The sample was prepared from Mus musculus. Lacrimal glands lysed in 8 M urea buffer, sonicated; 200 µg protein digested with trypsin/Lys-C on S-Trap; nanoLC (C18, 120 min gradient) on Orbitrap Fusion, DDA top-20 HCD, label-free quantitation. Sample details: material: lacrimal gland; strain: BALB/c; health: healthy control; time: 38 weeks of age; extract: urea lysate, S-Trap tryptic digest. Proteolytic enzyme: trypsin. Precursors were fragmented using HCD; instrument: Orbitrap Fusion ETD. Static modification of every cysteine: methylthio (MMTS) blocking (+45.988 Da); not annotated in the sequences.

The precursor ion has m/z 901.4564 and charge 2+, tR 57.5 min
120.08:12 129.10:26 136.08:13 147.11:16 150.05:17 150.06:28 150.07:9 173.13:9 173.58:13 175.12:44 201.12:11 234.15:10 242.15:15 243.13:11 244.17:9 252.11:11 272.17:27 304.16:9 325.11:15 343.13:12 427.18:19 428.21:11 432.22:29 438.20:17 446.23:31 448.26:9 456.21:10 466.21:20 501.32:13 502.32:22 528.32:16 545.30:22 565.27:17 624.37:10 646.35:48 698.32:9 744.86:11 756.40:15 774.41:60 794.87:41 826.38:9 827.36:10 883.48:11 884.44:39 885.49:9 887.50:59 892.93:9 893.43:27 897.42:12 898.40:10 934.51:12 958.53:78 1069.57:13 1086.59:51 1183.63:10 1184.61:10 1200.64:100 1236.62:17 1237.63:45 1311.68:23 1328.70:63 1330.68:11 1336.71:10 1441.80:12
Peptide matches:
* EGSSLQNQALQTLQER (very strong)
Formula: C73H124N24O29 | Error: +0.9 ppm | Explained intensity: 50% | Cleavages seen: 11 of 15 | Source protein: Golgin subfamily A member 5 (Golga5, Q9QYE6) | Protein positions: 336-351 | Observed mass: 1800.898 Da
Identified fragments: 175.12 y1+ | 304.16 y2+ | 432.22 y3+ | 545.30 y4+ | 646.35 y5+ | 774.41 y6+ | 887.50 y7+ | 958.53 y8+ | 1086.59 y9+ | 1200.64 y10+ | 1328.70 y11+ | 756.40 y6-H2O+ | 1069.57 y9-NH3+ | 1311.68 y11-NH3+ | 343.13 b4-H2O+ | 456.21 b5-H2O+ | 698.32 b7-H2O+ | 826.38 b8-H2O+ | 898.40 b9-NH3+ | 173.13 internal SL-CO | 201.12 internal SL | 242.15 internal LQ